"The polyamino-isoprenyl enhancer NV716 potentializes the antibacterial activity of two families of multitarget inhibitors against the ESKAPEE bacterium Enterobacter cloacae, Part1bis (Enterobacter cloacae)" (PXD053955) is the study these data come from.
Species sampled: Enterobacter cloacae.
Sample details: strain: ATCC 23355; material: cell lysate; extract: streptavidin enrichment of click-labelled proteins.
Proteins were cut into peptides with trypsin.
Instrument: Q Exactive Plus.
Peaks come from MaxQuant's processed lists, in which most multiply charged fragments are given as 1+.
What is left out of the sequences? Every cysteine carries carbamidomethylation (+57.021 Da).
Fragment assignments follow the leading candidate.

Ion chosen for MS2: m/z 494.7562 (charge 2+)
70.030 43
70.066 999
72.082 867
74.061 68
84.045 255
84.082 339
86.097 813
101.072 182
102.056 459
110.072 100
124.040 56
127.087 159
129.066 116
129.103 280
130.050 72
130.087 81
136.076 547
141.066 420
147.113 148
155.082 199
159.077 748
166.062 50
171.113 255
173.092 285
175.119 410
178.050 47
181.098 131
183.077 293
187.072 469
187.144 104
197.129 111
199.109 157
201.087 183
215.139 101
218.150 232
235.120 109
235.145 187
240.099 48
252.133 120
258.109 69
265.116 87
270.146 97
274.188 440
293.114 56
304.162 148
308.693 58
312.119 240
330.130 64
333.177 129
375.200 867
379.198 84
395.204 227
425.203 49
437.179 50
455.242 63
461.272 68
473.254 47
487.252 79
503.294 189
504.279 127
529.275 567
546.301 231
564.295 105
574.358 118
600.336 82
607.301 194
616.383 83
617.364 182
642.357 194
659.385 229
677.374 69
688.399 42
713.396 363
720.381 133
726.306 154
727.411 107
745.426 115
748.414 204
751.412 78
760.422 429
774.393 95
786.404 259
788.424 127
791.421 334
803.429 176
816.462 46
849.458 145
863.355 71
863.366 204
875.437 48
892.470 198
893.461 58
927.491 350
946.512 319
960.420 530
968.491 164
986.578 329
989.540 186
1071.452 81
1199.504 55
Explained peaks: 84.045 imm E-H2O; 86.097 imm L/I; 102.056 a(1); 173.092 a(2); 175.119 y(1); 183.077 b(2)-H2O; 201.087 b(2); 304.162 y(2); 312.119 b(3)-H2O; 330.130 b(3); 375.200 y(3); 425.203 b(4)-H2O; 529.275 y(4)-NH3; 546.301 y(4); 642.357 y(5)-NH3; 659.385 y(5); 788.424 y(6)
Candidate peptides: {"EAELK[Carbamyl]AER": "90%"}
Chemical formula: C40H69N13O16 | Monoisotopic mass: 987.4985 Da | Error: -0.7 ppm | Intensity explained: 26% | Bonds covered: 6 of 7 | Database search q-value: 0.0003 | Residues the ladder does not order: E1-A2